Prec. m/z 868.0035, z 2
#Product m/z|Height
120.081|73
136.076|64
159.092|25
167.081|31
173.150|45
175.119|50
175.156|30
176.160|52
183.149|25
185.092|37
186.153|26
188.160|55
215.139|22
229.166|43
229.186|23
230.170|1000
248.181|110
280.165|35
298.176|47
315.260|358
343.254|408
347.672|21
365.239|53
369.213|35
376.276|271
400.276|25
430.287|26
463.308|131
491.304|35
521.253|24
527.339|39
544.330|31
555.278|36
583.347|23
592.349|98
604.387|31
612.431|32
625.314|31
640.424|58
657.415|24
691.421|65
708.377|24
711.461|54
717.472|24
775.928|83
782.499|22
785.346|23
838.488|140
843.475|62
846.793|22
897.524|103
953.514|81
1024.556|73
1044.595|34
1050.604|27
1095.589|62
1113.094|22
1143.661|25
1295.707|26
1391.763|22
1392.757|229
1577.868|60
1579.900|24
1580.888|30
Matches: {"(tmt)-LPSLAADFVESK(tmt)": "very high"}
Molecular formula: C74[13C]8H133N15[15N]2O23; Monoisotopic mass: 1733.9969 Da; Error: -2.6 ppm; Explained intensity: 73%; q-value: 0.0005; Protein: Albumin (ALB, P02768); Species: Homo sapiens; Cleavage: one end was not made by the enzyme; Order taken from the database: none
Peak identities: 230.17 (cleaved tag); 343.25 (b1+); 315.26 (a1+); 376.28 (y1+); 1392.76 (y11+); 838.49 (y5+); 463.31 (y2+); 897.52 (b7+); 592.35 (y3+); 953.51 (y6+); 120.08 (F immonium); 1024.56 (y7+); 691.42 (y4+); 1095.59 (y8+); 640.42 (b4+); 711.46 (b5+); 298.18 (int. PSL); 527.34 (b3+); 185.09 (int. PS); 555.28 (int. PSLAAD); 280.17 (int. PSL-H2O); 369.21 (int. PSLA); 1044.60 (b8+); 612.43 (a4+); 167.08 (int. PS-H2O); 1295.71 (y10+); 1143.66 (b9+); 782.50 (b6+)

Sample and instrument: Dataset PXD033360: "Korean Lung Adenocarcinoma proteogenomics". The sample was sourced from Homo sapiens. Sample details: material: lung tissue; clinical group: never-smoker lung adenocarcinoma without EGFR or ALK alteration; extract: tryptic peptides, high-pH reversed-phase fraction, global proteome; fraction: 12. Protein cleavage by trypsin. MS instrument: Q Exactive | fragmentation: HCD.